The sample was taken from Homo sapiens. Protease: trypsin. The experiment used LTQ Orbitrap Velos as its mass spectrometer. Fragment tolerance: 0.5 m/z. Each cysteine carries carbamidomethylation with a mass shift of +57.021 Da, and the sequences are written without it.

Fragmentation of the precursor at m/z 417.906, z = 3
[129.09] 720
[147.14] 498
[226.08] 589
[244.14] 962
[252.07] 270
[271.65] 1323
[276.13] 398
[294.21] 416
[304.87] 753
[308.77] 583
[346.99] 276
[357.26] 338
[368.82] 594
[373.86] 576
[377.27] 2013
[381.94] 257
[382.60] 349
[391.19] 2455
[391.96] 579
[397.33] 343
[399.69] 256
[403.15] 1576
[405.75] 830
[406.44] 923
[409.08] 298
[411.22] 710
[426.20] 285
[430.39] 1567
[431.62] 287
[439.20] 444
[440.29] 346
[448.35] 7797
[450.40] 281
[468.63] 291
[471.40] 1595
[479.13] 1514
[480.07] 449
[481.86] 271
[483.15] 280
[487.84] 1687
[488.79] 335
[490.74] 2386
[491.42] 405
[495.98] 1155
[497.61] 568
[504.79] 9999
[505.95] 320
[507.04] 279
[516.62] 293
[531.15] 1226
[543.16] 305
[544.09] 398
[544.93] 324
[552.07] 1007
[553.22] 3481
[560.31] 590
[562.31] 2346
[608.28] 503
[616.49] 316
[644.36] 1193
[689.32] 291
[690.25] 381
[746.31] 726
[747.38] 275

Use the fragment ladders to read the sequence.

For the precursor at m/z 417.906 in charge state 3+, the neutral mass is 1250.696 Da.

y-ion ladder, read starting at the C-terminus, from H2O plus a proton (19.018):
y1 147.14: +128.12 = K/Q
y2 244.14: +97.00 = P
y3 357.26: +113.12 = L/I
y4 471.40: +114.14 = N
y5 608.28: +136.88 = H
Whole peptide (MH+) minus the last y ion: 643.42 = an unassigned stretch

b series, reading in from the N-terminus, initial value a proton (1.007):
b? 531.15: +530.14 = an unassigned stretch
b? 644.36: +113.21 = L/I

The steps fix (530.14 Da)LHNLP(K/Q), where a mass stands for residues that they leave open. I and L are not distinguished.

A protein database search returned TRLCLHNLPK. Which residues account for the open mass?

Gap 530.14 -> TRLC[+57.0215] (530.264)
Its calculated mass is 1250.692 Da, and the precursor gives 1250.696.

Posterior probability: 99%
Peak labels: 147.14 y1, 244.14 y2, 357.26 y3, 391.19 b6++, 448.35 b7++, 471.40 y4, 495.98 b8-H2O++, 504.79 b8++, 531.15 b4, 553.22 b9++, 608.28 y5, 644.36 b5